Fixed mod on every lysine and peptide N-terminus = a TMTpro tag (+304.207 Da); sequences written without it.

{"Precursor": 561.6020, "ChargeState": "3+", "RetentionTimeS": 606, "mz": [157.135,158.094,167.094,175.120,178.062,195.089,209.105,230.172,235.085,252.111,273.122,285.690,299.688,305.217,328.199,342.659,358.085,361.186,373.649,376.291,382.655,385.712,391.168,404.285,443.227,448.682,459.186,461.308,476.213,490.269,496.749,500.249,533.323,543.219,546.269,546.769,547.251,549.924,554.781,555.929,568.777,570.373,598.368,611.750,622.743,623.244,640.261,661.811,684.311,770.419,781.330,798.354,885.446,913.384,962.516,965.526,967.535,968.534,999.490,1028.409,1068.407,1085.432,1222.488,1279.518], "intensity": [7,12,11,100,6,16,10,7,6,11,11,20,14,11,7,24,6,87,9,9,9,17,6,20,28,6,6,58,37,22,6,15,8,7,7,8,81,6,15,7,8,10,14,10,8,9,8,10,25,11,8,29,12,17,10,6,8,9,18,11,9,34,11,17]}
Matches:
1) VGHGDDNHADADR (prob. 99%)
Molecular formula: C61[13C]7H104N22[15N]2O26
Calculated monoisotopic mass: 1681.7729 Da
Intensity explained: 82%
Cleavages seen: 11 of 12
Precursor neutral mass: 1681.784 Da
Order not shown by the fragments: A11-D12
Labelled peaks:
175.120	y1
361.186	y3
476.213	y4
547.251	y5
684.311	y6
342.659	y6++
798.354	y7
913.384	y8
1028.409	y9
1085.432	y10
543.219	y10++
1222.488	y11
611.750	y11++
1279.518	y12
640.261	y12++
404.285	b1
461.308	b2
598.368	b3
299.688	b3++
328.199	b4++
770.419	b5
385.712	b5++
885.446	b6
443.227	b6++
999.490	b7
500.249	b7++
568.777	b8++
661.811	b10++
158.094	y1-NH3
273.122	y2-NH3
459.186	y4-NH3
781.330	y7-NH3
391.168	y7-NH3++
448.682	y8-NH3++
1068.407	y10-NH3
376.291	a1
570.373	a3
555.929	prec-NH3+++
167.094	int(GH-CO)
195.089	int(GH)
209.105	int(HA)
252.111	int(NH)
305.217	whole tag

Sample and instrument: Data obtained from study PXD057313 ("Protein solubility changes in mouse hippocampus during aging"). Species sampled: Mus musculus. The study examines how protein solubility changes in the mouse hippocampus during aging, profiling soluble and insoluble protein fractions. Samples from different ages and fractions were labelled with 18-plex TMT, pooled, and fractionated by basic pH reverse phase chromatography, so each run holds all conditions. The sample: run type: fraction series; material: hippocampus; fraction: 10. Digestion was done with trypsin. The instrument in this experiment was Orbitrap Exploris 480; ions were fragmented by HCD.